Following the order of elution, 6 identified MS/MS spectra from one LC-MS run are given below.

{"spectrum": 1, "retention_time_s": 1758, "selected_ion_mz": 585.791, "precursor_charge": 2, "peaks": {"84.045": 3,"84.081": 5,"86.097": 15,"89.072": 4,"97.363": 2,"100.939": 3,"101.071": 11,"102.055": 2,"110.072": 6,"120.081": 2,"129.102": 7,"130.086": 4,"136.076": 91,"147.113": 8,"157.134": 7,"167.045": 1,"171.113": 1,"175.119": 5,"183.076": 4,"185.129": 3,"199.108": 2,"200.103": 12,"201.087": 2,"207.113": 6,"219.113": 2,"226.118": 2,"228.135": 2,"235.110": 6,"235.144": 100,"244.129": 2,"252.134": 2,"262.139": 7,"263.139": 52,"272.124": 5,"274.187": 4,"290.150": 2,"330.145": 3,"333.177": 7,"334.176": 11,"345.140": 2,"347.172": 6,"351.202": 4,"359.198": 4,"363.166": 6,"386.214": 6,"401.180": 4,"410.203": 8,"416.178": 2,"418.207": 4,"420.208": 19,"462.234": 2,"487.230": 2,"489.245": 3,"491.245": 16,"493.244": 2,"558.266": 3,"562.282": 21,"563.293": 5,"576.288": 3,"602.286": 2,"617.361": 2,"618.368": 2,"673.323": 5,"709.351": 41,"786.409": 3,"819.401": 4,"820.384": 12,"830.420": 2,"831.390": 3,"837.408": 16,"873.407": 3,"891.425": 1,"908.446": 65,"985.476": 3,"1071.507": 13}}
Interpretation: VYAQFAASADK
Chance of being right: 99%
Interpreted peaks: 84.045 = immonium Q-NH3, 84.081 = immonium K-NH3, 101.071 = immonium Q, 120.081 = immonium F, 129.102 = y1-H2O, 130.086 = y1-NH3, 136.076 = immonium Y, 147.113 = y1, 200.103 = int AQ, 219.113 = int FA, 235.144 = a2, 244.129 = y2-H2O, 262.139 = y2, 263.139 = b2, 290.150 = int FAA, 333.177 = y3, 334.176 = b3, 345.140 = int ASAD, 347.172 = int AQF, 363.166 = int YAQ, 410.203 = y8-H2O 2+, 418.207 = int AQFA, 420.208 = y4, 462.234 = b4, 491.245 = y5, 562.282 = y6, 709.351 = y7, 819.401 = y8-H2O, 837.408 = y8, 908.446 = y9, 1071.507 = y10

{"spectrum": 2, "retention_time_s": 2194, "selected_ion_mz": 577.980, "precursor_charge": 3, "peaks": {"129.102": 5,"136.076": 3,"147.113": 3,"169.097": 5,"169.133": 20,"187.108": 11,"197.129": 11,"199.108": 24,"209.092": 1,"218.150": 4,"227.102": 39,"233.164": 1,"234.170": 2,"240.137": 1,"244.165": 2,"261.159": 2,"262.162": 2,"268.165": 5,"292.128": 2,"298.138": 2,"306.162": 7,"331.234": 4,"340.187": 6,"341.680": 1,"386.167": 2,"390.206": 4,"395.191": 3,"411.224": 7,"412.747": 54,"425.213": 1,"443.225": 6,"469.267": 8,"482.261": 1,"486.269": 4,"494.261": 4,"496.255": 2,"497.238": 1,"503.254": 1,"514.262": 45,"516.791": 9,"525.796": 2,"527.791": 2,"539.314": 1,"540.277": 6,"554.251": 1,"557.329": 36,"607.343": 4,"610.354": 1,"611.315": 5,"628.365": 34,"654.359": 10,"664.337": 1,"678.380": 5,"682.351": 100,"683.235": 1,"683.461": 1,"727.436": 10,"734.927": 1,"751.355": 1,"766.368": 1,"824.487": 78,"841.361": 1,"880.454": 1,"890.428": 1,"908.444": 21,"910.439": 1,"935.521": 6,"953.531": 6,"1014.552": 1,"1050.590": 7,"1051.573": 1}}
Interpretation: KGDAAAPAPEPVAPELAK
Chance of being right: 99%
Interpreted peaks: 129.102 = y1-H2O, 147.113 = y1, 169.097 = b2-NH3, 169.133 = int PV-CO, 197.129 = int PV, 199.108 = int PE-CO, 209.092 = int PE-H2O, 218.150 = y2, 227.102 = int PE, 240.137 = int AAP, 268.165 = int PVA, 298.138 = int APE, 306.162 = b7 2+, 331.234 = y3, 340.187 = int PEL, 341.680 = b8 2+, 390.206 = b9 2+, 395.191 = int PAPE, 411.224 = int APEL, 412.747 = y8 2+, 425.213 = b5-H2O, 443.225 = b5, 486.269 = a6, 494.261 = int PEPVA, 496.255 = b6-H2O, 497.238 = b6-NH3, 503.254 = b11 2+, 514.262 = b6, 516.791 = y10-H2O 2+, 525.796 = y10 2+, 539.314 = y5-H2O, 557.329 = y5, 607.343 = int PVAPEL, 610.354 = y6-H2O, 611.315 = b7, 628.365 = y6, 654.359 = a8, 664.337 = b8-H2O, 682.351 = b8, 727.436 = y7, 824.487 = y8, 880.454 = a10, 890.428 = b10-H2O, 908.444 = b10, 935.521 = y9-H2O, 953.531 = y9, 1050.590 = y10

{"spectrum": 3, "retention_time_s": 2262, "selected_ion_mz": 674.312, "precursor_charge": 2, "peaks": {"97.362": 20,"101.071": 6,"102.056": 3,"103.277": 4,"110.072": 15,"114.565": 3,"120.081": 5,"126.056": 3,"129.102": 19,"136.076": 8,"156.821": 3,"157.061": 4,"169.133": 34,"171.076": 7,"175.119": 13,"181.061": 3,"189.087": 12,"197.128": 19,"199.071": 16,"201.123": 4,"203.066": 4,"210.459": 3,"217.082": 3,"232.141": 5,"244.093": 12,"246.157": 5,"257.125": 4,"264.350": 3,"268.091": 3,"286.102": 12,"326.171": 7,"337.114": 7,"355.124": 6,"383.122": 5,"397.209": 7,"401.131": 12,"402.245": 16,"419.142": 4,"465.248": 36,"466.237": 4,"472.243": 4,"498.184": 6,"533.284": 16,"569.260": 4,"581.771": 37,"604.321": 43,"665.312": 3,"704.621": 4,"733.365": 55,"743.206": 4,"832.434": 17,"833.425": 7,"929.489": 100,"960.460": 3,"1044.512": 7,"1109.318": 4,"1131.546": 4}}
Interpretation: ESSDPVEAMGVAR
Chance of being right: 99%
Interpreted peaks: 102.056 = a1, 169.133 = int PV-CO, 175.119 = y1, 189.087 = a2, 197.128 = int PV, 199.071 = b2-H2O, 203.066 = int SD, 217.082 = b2, 246.157 = y2, 286.102 = b3-H2O, 326.171 = int PVE, 397.209 = int PVEA, 401.131 = b4-H2O, 402.245 = y4, 419.142 = b4, 465.248 = y9 2+, 498.184 = b5-H2O, 533.284 = y5, 604.321 = y6, 665.312 = precursor-H2O 2+, 733.365 = y7, 832.434 = y8, 929.489 = y9, 1044.512 = y10, 1131.546 = y11

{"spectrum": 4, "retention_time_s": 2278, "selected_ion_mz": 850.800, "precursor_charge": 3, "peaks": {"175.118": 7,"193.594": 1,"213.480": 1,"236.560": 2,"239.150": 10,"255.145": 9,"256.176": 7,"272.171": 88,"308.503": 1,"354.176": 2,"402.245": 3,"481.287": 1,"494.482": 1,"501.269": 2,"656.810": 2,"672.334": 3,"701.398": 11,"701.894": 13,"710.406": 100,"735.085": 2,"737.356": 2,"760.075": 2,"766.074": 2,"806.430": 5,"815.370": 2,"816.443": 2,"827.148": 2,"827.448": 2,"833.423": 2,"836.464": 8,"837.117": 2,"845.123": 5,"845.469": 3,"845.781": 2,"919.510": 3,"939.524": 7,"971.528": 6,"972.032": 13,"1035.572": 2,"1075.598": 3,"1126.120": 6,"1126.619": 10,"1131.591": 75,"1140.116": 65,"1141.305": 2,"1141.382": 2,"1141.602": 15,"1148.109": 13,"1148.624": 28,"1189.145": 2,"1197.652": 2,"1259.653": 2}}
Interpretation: VRPQQPAAAPDQPVRPTVGIAEPR
Chance of being right: 90%
Interpreted peaks: 175.118 = y1, 239.150 = b2-NH3, 255.145 = y2-NH3, 256.176 = b2, 272.171 = y2, 354.176 = int PQQ, 481.287 = b4, 701.398 = y13-H2O 2+, 701.894 = y13-NH3 2+, 710.406 = y13 2+, 806.430 = b15 2+, 816.443 = y15 2+, 845.123 = precursor-NH3 3+, 919.510 = b9, 939.524 = y9, 971.528 = y19 2+, 972.032 = y19 2+ M+1, 1075.598 = b21 2+, 1131.591 = b11, 1140.116 = b22 2+, 1148.109 = y22 2+, 1259.653 = b12

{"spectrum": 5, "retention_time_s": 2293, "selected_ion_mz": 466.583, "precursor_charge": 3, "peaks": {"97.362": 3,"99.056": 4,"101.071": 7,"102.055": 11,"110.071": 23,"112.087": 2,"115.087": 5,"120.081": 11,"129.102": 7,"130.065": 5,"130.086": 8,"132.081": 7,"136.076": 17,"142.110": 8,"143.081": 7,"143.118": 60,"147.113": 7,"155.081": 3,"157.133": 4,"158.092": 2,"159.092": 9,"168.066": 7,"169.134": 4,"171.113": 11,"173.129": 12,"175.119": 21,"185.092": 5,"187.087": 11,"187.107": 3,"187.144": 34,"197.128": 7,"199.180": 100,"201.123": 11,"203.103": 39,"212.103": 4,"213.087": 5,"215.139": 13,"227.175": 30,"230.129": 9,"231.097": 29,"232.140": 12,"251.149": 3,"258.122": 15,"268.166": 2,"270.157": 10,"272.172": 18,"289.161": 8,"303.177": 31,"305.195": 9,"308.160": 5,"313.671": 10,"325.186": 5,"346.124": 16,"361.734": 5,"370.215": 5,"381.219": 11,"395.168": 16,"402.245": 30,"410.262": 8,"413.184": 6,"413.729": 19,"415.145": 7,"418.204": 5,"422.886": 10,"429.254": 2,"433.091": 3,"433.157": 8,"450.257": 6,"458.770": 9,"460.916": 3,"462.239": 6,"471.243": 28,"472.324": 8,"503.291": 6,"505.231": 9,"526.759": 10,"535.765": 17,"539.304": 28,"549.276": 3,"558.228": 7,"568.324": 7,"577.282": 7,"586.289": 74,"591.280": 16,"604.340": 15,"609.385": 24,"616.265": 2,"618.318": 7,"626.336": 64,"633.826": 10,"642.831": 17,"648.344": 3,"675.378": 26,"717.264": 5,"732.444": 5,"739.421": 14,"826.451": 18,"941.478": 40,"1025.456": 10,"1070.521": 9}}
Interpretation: ILTEDSLSHVAGR
Chance of being right: 99%
Interpreted peaks: 102.055 = immonium E, 110.071 = immonium H, 112.087 = immonium R-NH3, 143.118 = int VA-CO, 158.092 = y1-NH3, 171.113 = int VA, 173.129 = int SL-CO, 175.119 = y1, 187.144 = int LT-CO, 197.128 = int LT-H2O, 199.180 = a2, 201.123 = int SL, 203.103 = int TE-CO, 213.087 = int TE-H2O, 215.139 = int LT, 227.175 = b2, 231.097 = int TE, 232.140 = y2, 270.157 = y5 2+, 303.177 = y3, 313.671 = y6 2+, 346.124 = int TED, 370.215 = y7 2+, 402.245 = y4, 413.729 = y8 2+, 433.157 = int TEDS, 462.239 = y9-H2O 2+, 471.243 = y9 2+, 526.759 = y10-H2O 2+, 535.765 = y10 2+, 539.304 = y5, 577.282 = y11-H2O 2+, 586.289 = y11 2+, 626.336 = y6, 633.826 = y12-H2O 2+, 642.831 = y12 2+, 739.421 = y7, 826.451 = y8, 941.478 = y9, 1070.521 = y10

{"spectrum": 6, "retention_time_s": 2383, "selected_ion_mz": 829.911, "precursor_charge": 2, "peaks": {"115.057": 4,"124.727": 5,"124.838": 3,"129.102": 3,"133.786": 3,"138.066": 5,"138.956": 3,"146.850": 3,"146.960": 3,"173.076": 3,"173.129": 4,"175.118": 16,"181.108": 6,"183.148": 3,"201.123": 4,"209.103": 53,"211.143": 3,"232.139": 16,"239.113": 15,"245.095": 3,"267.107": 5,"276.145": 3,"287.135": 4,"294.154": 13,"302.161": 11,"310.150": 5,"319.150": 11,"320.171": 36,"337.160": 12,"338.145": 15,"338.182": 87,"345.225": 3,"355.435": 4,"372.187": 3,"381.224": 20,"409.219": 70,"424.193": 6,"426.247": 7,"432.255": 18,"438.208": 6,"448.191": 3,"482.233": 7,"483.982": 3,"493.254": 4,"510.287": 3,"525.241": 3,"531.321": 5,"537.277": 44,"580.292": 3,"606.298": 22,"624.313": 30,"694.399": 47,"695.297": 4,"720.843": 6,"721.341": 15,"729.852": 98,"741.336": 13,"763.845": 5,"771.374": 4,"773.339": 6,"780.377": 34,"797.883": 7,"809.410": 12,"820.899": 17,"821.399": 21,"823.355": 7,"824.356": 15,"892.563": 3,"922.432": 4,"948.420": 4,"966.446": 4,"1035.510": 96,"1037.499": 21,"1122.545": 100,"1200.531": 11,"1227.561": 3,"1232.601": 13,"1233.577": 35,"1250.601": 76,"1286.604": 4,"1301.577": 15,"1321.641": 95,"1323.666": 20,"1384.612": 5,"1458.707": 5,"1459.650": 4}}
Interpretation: VTHAQSPEDYVSLGR
Chance of being right: 99%
Interpreted peaks: 173.129 = a2, 175.118 = y1, 181.108 = int HA-CO, 201.123 = b2, 209.103 = int HA, 232.139 = y2, 239.113 = int TH, 287.135 = int AQS, 310.150 = int THA, 320.171 = b3-H2O, 337.160 = int HAQ, 338.182 = b3, 345.225 = y3, 381.224 = a4, 409.219 = b4, 424.193 = int HAQS, 432.255 = y4, 438.208 = int THAQ, 531.321 = y5, 537.277 = b5, 606.298 = b6-H2O, 624.313 = b6, 720.843 = y13-H2O 2+, 721.341 = y13-NH3 2+, 729.852 = y13 2+, 771.374 = y14-H2O 2+, 780.377 = y14 2+, 809.410 = y7, 820.899 = precursor-H2O 2+, 821.399 = precursor-NH3 2+, 1035.510 = y9, 1122.545 = y10, 1227.561 = b11, 1232.601 = y11-H2O, 1233.577 = y11-NH3, 1250.601 = y11, 1321.641 = y12, 1458.707 = y13

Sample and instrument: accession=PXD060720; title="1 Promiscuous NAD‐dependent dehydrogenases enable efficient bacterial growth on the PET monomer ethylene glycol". Sample: Paracoccus denitrificans SD1. Sample conditions: material: cells. Proteolysis: trypsin. Instrument: Orbitrap Exploris 480, HCD.